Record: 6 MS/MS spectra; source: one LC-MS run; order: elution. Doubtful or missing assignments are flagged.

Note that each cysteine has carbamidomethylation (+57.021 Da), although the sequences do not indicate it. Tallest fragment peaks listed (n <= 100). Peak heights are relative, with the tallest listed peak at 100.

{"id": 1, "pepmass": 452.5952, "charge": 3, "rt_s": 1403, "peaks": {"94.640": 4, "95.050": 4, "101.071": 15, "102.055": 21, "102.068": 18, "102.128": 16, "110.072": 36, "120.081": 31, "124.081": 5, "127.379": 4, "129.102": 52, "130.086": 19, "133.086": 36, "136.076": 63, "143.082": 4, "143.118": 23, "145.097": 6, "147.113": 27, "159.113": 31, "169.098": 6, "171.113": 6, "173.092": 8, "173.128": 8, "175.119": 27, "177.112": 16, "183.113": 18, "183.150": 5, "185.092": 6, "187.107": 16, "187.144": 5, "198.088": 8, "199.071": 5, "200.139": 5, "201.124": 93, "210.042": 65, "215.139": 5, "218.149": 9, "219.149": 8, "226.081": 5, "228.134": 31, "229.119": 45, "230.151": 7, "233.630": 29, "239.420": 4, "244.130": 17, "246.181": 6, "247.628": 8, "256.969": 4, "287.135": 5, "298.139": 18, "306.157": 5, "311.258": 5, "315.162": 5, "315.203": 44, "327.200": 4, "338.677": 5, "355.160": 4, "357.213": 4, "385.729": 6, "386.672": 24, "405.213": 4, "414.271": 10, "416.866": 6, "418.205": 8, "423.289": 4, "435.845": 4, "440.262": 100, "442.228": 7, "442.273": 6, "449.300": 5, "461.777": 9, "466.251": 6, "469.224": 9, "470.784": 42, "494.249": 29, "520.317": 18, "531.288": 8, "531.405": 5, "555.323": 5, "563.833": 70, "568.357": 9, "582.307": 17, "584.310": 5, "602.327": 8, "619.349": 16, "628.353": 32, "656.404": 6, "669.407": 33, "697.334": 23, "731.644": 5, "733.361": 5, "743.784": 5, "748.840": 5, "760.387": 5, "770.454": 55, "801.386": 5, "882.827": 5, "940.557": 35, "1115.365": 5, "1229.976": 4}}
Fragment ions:
- Imm-E, 102.055
- y1, 175.119
- a2, 201.124
- b2, 229.119
- internal SVG, 244.130
- b3-H2O, 298.139
- internal SVGL, 357.213
- y7²⁺, 385.729
- y4, 440.262
- y8²⁺, 442.273
- y9-H2O²⁺, 461.777
- y9²⁺, 470.784
- y10²⁺, 520.317
- y11²⁺, 563.833
- y5, 568.357
- y12-H2O²⁺, 619.349
- y12²⁺, 628.353
- y6, 669.407
- y7, 770.454
- y9, 940.557
First choice: VESVGLTTKPPAR at M+1
Conf.: very strong, 99%

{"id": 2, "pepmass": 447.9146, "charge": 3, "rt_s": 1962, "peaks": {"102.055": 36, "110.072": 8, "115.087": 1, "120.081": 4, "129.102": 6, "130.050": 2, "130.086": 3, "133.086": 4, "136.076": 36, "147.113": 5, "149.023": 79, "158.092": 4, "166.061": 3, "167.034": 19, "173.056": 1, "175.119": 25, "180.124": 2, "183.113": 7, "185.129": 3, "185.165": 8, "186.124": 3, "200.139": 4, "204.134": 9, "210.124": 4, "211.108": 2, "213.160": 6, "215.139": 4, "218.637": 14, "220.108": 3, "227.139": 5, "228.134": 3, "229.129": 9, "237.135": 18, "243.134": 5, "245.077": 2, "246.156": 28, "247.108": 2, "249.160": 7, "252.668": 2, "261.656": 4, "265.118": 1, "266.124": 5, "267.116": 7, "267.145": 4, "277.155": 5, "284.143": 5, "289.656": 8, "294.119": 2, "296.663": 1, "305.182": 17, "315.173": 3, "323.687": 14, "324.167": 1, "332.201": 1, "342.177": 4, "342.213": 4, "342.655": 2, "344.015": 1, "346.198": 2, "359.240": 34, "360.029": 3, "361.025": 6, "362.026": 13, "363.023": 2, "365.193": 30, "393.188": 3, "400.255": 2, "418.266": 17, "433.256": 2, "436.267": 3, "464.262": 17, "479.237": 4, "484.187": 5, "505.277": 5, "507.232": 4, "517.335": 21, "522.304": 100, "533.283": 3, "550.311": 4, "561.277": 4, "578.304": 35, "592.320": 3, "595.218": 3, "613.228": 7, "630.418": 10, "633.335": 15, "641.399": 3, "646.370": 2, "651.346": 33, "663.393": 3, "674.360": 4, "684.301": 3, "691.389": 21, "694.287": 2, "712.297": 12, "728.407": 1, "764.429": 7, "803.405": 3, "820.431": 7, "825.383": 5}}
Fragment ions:
- Imm-E, 102.055
- Imm-H, 110.072
- Imm-Y, 136.076
- y1-NH3, 158.092
- y1, 175.119
- y3²⁺, 180.124
- internal LA, 185.129
- internal QV-CO, 200.139
- internal LE-CO, 215.139
- internal QV, 228.134
- y2-NH3, 229.129
- b2, 237.135
- internal LE, 243.134
- y2, 246.156
- internal YL-CO, 249.160
- y4²⁺, 261.656
- internal HQ, 266.124
- internal YL, 277.155
- b5²⁺, 289.656
- internal QVN, 342.177
- y3-NH3, 342.213
- b6²⁺, 346.198
- y3, 359.240
- b3, 365.193
- a4, 436.267
- b4, 464.262
- internal HQVN, 479.237
- y4-NH3, 505.277
- y4, 522.304
- a5, 550.311
- b5-NH3, 561.277
- b5, 578.304
- y5-H2O, 633.335
- y5, 651.346
- a6, 663.393
- b6-NH3, 674.360
- b6, 691.389
- y6, 764.429
- b7-NH3, 803.405
- b7, 820.431
First choice: VHQVNLEYLAR
Conf.: very strong, 99%

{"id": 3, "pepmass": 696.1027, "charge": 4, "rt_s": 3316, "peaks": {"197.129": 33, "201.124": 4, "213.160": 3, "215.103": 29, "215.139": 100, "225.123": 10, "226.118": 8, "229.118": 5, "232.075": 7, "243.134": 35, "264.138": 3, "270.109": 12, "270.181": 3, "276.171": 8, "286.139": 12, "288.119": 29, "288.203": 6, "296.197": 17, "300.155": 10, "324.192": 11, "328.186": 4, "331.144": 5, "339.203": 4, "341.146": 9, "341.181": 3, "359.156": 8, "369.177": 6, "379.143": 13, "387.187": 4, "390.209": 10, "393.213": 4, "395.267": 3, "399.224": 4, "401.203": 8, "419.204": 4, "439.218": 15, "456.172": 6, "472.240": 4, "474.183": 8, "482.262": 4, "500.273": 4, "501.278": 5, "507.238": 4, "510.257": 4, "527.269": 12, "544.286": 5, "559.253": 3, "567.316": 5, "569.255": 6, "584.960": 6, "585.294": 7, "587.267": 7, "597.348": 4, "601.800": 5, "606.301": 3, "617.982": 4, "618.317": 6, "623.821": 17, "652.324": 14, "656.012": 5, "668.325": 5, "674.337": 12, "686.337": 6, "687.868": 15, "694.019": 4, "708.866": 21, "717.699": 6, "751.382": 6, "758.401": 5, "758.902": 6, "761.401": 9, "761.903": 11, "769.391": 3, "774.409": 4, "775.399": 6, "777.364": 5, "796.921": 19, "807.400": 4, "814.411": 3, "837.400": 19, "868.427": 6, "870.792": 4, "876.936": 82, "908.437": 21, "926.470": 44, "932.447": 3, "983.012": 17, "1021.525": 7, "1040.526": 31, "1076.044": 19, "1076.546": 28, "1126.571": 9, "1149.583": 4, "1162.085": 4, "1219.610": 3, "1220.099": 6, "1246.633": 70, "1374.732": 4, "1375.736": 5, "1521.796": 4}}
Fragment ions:
- internal DL-CO, 201.124
- internal IV, 213.160
- internal VD, 215.103
- a2, 215.139
- b2-H2O, 225.123
- internal PQ, 226.118
- internal DL, 229.118
- internal CA, 232.075
- b2, 243.134
- y4²⁺, 264.138
- internal DAT-H2O, 270.109
- internal FK, 276.171
- internal VDA, 286.139
- internal DAT, 288.119
- internal ADL, 300.155
- b3-H2O, 324.192
- internal IVD, 328.186
- internal VCA, 331.144
- internal PQI, 339.203
- y8³⁺, 341.181
- internal DATA, 359.156
- internal CAF, 379.143
- internal VDAT, 387.187
- y3, 390.209
- internal IVDA, 399.224
- internal TADL, 401.203
- y6²⁺, 419.204
- b4-H2O, 439.218
- internal CAFK, 507.238
- b5-H2O, 510.257
- y4, 527.269
- y14³⁺, 584.960
- y14³⁺ iso1, 585.294
- y15³⁺, 617.982
- y15³⁺ iso1, 618.317
- y10²⁺, 623.821
- y5, 674.337
- y11²⁺, 687.868
- y17³⁺, 694.019
- y18³⁺, 717.699
- y19³⁺, 751.382
- y12²⁺, 761.401
- y12²⁺ iso1, 761.903
- y13²⁺, 796.921
- b15-NH3²⁺, 807.400
- y6, 837.400
- y14-NH3²⁺, 868.427
- y14²⁺, 876.936
- y7, 908.437
- y15²⁺, 926.470
- y16²⁺, 983.012
- y8, 1021.525
- y17²⁺, 1040.526
- y18²⁺, 1076.044
- y18²⁺ iso1, 1076.546
- y19²⁺, 1126.571
- y9, 1149.583
- y20²⁺, 1162.085
- y21²⁺, 1219.610
- y10, 1246.633
- y11, 1374.732
- y11 iso1, 1375.736
- y12, 1521.796
First choice: EIVDATADLVCAFKPQIAYFHSQR at M+2
Conf.: very strong, 99%

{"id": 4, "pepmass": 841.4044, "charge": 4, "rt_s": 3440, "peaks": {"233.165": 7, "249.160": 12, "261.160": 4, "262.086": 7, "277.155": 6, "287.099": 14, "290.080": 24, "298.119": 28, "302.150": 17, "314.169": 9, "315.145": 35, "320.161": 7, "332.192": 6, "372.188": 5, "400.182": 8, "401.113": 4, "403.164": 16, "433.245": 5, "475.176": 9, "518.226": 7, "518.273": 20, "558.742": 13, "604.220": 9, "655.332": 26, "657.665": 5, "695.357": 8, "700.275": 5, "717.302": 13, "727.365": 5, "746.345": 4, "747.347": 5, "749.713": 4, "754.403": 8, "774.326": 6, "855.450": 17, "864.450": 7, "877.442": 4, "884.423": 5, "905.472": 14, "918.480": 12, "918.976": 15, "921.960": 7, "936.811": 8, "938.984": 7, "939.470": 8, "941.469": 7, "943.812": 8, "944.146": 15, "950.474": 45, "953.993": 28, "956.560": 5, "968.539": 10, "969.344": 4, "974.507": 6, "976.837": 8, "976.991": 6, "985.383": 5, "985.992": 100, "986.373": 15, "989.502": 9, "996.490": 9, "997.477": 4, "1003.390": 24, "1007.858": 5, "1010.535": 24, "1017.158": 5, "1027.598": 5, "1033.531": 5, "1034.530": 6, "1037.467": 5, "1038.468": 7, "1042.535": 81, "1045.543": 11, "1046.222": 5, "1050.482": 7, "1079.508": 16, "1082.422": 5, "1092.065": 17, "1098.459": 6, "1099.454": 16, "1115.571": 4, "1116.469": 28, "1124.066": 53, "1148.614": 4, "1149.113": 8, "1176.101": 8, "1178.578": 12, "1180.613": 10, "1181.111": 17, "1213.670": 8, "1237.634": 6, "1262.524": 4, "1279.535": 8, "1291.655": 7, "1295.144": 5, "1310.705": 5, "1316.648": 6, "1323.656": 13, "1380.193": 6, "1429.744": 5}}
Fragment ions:
- internal LY-CO, 249.160
- internal CE-CO, 262.086
- internal LY, 277.155
- internal GN[Deamidated]N, 287.099
- internal CE, 290.080
- b2-NH3, 298.119
- b2, 315.145
- y3, 332.192
- internal LGN[Deamidated]N, 400.182
- internal CEL, 403.164
- b3, 475.176
- y4, 518.273
- b4, 604.220
- y5, 655.332
- y17³⁺, 657.665
- y18³⁺, 695.357
- b5-NH3, 700.275
- b5, 717.302
- y19³⁺, 749.713
- y6, 754.403
- b6, 774.326
- y7, 855.450
- y14²⁺, 864.450
- y16-CH4SO²⁺, 918.480
- y16-CH4SO²⁺ iso1, 918.976
- y15²⁺, 921.960
- y16-H2O²⁺, 941.469
- y16²⁺, 950.474
- y17-CH4SO²⁺, 953.993
- y8, 968.539
- y17-H2O²⁺, 976.991
- b8-H2O, 985.383
- y17²⁺, 985.992
- b8-NH3, 986.373
- b8, 1003.390
- y18-CH4SO²⁺, 1010.535
- y18-H2O²⁺, 1033.531
- y18²⁺, 1042.535
- y19-CH4SO²⁺, 1092.065
- b9-H2O, 1098.459
- b9-NH3, 1099.454
- b9, 1116.469
- y19²⁺, 1124.066
- y20-CH4SO²⁺, 1148.614
- y20-CH4SO²⁺ iso1, 1149.113
- y20²⁺, 1180.613
- y20²⁺ iso1, 1181.111
- y21²⁺, 1237.634
- b10-NH3, 1262.524
- b10, 1279.535
- y23-CH4SO²⁺, 1291.655
- y22²⁺, 1295.144
- y23²⁺, 1323.656
- y24²⁺, 1380.193
First choice: WQCELGN[Deamidated]NLYIAGDM[Oxidation]LRDEVLTVHWQGK
Conf.: moderate, 80%
Also possible: WQCELGNN[Deamidated]LYIAGDM[Oxidation]LRDEVLTVHWQGK (very weak, 20%)

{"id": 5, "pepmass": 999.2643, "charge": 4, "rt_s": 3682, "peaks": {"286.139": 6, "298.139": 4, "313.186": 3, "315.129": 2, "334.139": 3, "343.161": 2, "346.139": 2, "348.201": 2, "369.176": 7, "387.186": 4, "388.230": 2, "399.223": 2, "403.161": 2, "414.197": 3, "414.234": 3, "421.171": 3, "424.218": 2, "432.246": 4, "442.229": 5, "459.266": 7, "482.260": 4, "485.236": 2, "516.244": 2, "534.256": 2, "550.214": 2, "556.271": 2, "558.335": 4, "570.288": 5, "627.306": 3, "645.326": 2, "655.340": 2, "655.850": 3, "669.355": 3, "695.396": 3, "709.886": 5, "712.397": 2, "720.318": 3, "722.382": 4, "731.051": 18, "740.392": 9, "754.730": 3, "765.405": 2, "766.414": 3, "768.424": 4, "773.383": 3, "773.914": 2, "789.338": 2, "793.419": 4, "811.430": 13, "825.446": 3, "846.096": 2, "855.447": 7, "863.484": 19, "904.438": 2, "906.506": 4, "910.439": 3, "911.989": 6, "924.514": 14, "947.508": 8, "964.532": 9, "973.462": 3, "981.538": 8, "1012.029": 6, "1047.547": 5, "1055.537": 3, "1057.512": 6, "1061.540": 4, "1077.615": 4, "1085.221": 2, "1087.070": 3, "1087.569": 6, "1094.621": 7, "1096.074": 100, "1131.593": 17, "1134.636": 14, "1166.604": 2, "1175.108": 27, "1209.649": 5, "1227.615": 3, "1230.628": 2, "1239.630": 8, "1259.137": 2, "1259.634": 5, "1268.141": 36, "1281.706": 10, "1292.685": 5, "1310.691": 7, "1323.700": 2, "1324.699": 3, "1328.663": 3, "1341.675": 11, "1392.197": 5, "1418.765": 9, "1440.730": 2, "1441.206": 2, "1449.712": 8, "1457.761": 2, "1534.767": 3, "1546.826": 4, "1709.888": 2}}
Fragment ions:
- internal VGE, 286.139
- internal PAE, 298.139
- b4, 313.186
- internal GEQ, 315.129
- internal FGE, 334.139
- y7²⁺, 348.201
- internal APAE, 369.176
- internal GIDT, 387.186
- y4, 388.230
- internal LGID, 399.223
- internal VGEQ, 414.197
- a5, 414.234
- internal DTFG, 421.171
- b5-H2O, 424.218
- y9²⁺, 432.246
- b5, 442.229
- y5, 459.266
- internal PAEAL, 482.260
- y6, 558.335
- b6, 570.288
- b7, 627.306
- internal PAEALY, 645.326
- y7, 695.396
- y14²⁺, 709.886
- a8, 712.397
- b8-H2O, 722.382
- y21³⁺, 731.051
- b8, 740.392
- y22³⁺, 754.730
- y15-NH3²⁺, 765.405
- y15²⁺, 773.914
- b9-H2O, 793.419
- b9, 811.430
- y16²⁺, 855.447
- y9, 863.484
- b10-H2O, 906.506
- y17²⁺, 911.989
- b10, 924.514
- y18²⁺, 947.508
- y10, 964.532
- b11, 981.538
- y19²⁺, 1012.029
- y20²⁺, 1047.547
- y11, 1077.615
- y21-H2O²⁺, 1087.070
- y21-NH3²⁺, 1087.569
- b12, 1094.621
- y21²⁺, 1096.074
- y22²⁺, 1131.593
- y12, 1134.636
- y23-NH3²⁺, 1166.604
- y23²⁺, 1175.108
- b13, 1209.649
- y24-H2O²⁺, 1230.628
- y24²⁺, 1239.630
- y25-H2O²⁺, 1259.137
- y25-NH3²⁺, 1259.634
- y25²⁺, 1268.141
- y13, 1281.706
- b14-H2O, 1292.685
- b14, 1310.691
- y26²⁺, 1341.675
- y27²⁺, 1392.197
- y14, 1418.765
- b15-NH3, 1440.730
- y28-NH3²⁺, 1441.206
- y28²⁺, 1449.712
- b15, 1457.761
- y30²⁺, 1534.767
- y15, 1546.826
- y16, 1709.888
First choice: GVVGEQGLALGIDTFGESAPAEALYQHFGLTPAHVAAAAR at M+2
Conf.: very strong, 99%

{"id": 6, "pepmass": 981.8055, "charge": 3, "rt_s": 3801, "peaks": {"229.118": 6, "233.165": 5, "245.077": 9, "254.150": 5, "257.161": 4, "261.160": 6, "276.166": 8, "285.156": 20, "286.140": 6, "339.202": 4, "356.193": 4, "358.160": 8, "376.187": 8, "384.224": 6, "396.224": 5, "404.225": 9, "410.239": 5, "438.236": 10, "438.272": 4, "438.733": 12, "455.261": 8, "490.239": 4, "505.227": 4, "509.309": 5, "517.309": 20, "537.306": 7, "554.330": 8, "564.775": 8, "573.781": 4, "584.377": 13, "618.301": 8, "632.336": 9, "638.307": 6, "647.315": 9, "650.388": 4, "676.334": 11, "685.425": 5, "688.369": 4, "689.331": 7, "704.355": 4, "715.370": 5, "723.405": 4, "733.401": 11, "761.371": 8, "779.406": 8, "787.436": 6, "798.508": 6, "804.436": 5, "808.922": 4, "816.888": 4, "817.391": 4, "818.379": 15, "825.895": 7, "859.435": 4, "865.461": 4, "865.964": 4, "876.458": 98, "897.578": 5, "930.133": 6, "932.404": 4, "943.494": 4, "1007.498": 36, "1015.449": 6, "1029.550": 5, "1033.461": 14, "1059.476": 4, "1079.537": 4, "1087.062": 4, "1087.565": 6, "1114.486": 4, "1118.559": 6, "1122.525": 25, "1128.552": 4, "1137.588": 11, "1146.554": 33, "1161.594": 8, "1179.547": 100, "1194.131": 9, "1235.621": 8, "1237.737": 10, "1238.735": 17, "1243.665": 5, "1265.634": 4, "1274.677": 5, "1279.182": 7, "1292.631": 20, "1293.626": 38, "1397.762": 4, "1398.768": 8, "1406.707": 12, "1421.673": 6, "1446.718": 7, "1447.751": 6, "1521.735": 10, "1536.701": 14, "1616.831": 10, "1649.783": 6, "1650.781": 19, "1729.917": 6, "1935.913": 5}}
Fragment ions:
- internal LD, 229.118
- internal LF-CO, 233.165
- internal DE, 245.077
- internal LF, 261.160
- y2, 276.166
- internal IGD, 286.140
- internal LDE, 358.160
- internal FLD, 376.187
- y3, 404.225
- y7²⁺, 438.733
- b4, 490.239
- internal FLDE, 505.227
- y4, 517.309
- b11-H2O²⁺, 564.775
- b11²⁺, 573.781
- b5, 618.301
- y5, 632.336
- b12-H2O²⁺, 638.307
- b12²⁺, 647.315
- b6, 689.331
- b14²⁺, 761.371
- y6, 779.406
- b15-H2O²⁺, 816.888
- b15-H2O²⁺ iso1, 817.391
- b7, 818.379
- b15²⁺, 825.895
- y7-NH3, 859.435
- y7, 876.458
- y8, 1007.498
- b10, 1033.461
- a11, 1118.559
- y9, 1122.525
- b11-H2O, 1128.552
- b11, 1146.554
- y10, 1179.547
- a12, 1265.634
- y11, 1292.631
- b12, 1293.626
- b13, 1406.707
- y12, 1421.673
- b14, 1521.735
- y13, 1536.701
- y14, 1649.783
- b15, 1650.781
- b18, 1935.913
First choice: GRFEQAEGGTLFLDEIGDMPFDLQTR at M+1
Conf.: very strong, 99%

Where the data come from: The sample was obtained from Cupriavidus necator H16. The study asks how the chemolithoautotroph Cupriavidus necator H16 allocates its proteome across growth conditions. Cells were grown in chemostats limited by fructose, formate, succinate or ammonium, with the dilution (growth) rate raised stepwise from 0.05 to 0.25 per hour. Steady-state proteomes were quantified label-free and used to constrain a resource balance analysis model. Sample details: strain: H16 (DSM 428); genome: GCA_000009285.2; material: whole cells; setting: chemostat steady state; medium: minimal medium, ammonium limitation (fructose carbon source); dilution rate: 0.25 per hour. Digestion was done with trypsin. Instrument = Q Exactive HF; fragmentation = HCD.